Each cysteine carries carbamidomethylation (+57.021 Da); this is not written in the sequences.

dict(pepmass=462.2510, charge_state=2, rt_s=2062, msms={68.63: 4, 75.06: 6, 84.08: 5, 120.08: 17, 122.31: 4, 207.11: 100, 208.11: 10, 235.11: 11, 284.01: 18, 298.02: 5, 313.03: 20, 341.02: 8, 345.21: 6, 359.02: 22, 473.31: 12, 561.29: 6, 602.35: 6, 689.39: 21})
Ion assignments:
473.31: y_4
602.35: y_5
689.39: y_6
235.11: b_2
207.11: a_2
84.08: Imm-K-NH3
120.08: Imm-F
Candidate: SFSEGLRK (probable)
Molecular formula: C40H66N12O13; Explained intensity: 61%; Bond coverage: 3 of 7; Source protein: Oligoendopeptidase F, putative (SPD_1571, A0A0H2ZPT7); Location: 214-221; Organism: Streptococcus pneumoniae; Neutral mass: 922.487 Da; Residues whose order the peaks leave open: S1-F2, G5-K8

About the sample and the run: The study's record names Streptococcus pneumoniae TIGR4 and Streptococcus pneumoniae D39. Proteins were subjected to digestion with trypsin. Source instrument: Q Exactive HF.